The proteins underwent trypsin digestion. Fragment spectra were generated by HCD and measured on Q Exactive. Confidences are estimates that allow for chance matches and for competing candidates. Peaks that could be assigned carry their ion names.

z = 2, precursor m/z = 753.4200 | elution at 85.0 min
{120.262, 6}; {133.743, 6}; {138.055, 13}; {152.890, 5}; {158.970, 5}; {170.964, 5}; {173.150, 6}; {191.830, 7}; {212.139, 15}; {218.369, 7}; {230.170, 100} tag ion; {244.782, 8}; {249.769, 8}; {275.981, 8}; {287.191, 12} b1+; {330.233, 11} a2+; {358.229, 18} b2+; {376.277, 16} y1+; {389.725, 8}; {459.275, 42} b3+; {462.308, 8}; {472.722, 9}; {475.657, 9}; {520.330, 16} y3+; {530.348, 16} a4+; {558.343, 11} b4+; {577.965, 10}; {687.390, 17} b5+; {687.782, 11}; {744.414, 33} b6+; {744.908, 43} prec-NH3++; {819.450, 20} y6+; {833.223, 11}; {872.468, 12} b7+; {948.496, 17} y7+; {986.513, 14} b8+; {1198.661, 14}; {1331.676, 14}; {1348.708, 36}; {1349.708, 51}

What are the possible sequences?
(tmt)-GATVEGQNGSK(tmt)
Estimated confidence: firm

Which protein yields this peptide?
Sharpin (SHARPIN, Q9H0F6), residues 118 to 128.

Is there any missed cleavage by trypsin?
There are none.

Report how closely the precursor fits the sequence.
The error is +0.2 ppm, given a calculated m/z of 753.4198.

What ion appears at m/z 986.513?
The ion b8+ gives the peak at m/z 986.513; it corresponds to the first 8 residues (GATVEGQN), charge 1+.